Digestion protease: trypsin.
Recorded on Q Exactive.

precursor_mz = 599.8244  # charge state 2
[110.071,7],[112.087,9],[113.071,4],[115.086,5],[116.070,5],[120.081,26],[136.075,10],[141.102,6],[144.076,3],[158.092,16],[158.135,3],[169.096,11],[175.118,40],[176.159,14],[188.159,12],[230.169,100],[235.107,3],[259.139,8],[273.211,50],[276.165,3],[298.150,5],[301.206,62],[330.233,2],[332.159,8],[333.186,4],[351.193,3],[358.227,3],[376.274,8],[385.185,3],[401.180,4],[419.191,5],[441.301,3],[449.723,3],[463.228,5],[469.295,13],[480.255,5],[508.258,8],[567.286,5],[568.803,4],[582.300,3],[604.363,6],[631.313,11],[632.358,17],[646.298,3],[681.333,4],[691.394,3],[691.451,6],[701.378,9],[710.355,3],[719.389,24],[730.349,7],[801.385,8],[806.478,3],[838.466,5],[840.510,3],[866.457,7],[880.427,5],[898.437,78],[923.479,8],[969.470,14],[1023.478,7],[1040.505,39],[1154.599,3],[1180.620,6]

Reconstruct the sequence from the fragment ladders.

From precursor m/z 599.8244 and charge 2+, the neutral mass comes to 1197.634 Da.

The y ladder begins at 19.018 (water plus a proton) and is read from the C-terminus:
y1 175.118: +156.100 = R
y2 276.165: +101.047 = T
y3 333.186: +57.021 = G
y4 480.255: +147.069 = F
y5 567.286: +87.031 = S
y6 730.349: +163.063 = Y
y7 801.385: +71.036 = A
y8 898.437: +97.052 = P
From the last y ion to the intact peptide (MH+): 300.20 = A with the terminal +229.16

Reading the b ions from the N-terminus, with a proton (1.007) as the start:
b1 301.206: +300.199 = A with the terminal +229.16
b3 469.295: +168.089 = a mass that would fit A + P
b4 632.358: +163.063 = Y
b5 719.389: +87.031 = S
b6 866.457: +147.068 = F
b7 923.479: +57.022 = G
Going from the last b ion to the whole peptide (MH+ minus water): 257.15 = a mass that would fit R + T

We match the spectrum to [TMT6plex]-APAYSFGTR, calculated mass 1197.635 Da.

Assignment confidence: 0.99
Fragment annotation:
ion	m/z
whole tag	230.169
y8	898.437
b1	301.206
a1	273.211
y1	175.118
immonium F	120.081
b5	719.389
b4	632.358
y1-NH3	158.092
b3	469.295
int. PA	169.096
immonium Y	136.075
b5-H2O	701.378
immonium R-NH3	112.087
b7	923.479
y7	801.385
y2-NH3	259.139
int. PAY	332.159
b6	866.457
y6	730.349
int. PA-CO	141.102
a4	604.363
int. PAYS	419.191
a6	838.466
y4-NH3	463.228
y5	567.286
y8-H2O	880.427
y4	480.255
y3	333.186
a3	441.301
y2	276.165
a5	691.394
int. AY	235.107
y8++	449.723